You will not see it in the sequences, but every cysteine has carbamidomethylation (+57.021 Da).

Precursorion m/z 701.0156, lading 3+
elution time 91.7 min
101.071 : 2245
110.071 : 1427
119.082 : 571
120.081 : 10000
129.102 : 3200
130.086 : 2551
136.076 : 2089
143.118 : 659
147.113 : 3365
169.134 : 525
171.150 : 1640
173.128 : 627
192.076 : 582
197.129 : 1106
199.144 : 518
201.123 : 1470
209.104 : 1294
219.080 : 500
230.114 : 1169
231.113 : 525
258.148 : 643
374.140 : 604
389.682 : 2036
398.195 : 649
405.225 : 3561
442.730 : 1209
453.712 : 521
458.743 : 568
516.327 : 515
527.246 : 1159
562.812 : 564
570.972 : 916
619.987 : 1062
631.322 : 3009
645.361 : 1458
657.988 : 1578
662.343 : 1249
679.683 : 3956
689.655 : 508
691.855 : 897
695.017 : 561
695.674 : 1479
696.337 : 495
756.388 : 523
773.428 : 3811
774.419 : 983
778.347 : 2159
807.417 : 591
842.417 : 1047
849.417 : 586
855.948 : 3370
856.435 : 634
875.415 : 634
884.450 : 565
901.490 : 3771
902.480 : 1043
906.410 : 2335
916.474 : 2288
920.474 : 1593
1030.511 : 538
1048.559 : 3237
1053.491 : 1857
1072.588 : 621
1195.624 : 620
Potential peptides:
  RTFPEM(ox)QFFQQENVRK (99%)
Mods: oxidation on M6
Elemental formula: C93H141N27O27S
Calculated mass: 2100.0211 Da
Matched intensity: 60%
Backbone bonds with an ion: 10 of 15
Source protein: TBC1 domain family member 5 (TBC1D5, Q92609)
Protein's organism: Homo sapiens
Measured neutral mass: 2100.025 Da
Fragment assignments:
ion	m/z
y1	147.11
y4	516.33
y5	645.36
y6	773.43
y7	901.49
y8	1048.56
y9	1195.62
y10++	662.34
b3	405.23
b5	631.32
b6++	389.68
b7	906.41
b7++	453.71
b8	1053.49
b8++	527.25
y1-H2O	129.10
y1-NH3	130.09
y7-NH3	884.45
y7-NH3++	442.73
b7-CH4SO	842.42
parent-CH4SO+++	679.68
parent-H2O+++	695.02
int(PEM(ox))	374.14
imm. Q	101.07
imm. F	120.08

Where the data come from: Biological source: Homo sapiens. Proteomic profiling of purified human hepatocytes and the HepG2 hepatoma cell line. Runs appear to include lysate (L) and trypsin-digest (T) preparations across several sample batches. Sample details: method: Q Exactive, LC-MS/MS. The digest was prepared with trypsin. Method used for fragmentation: HCD.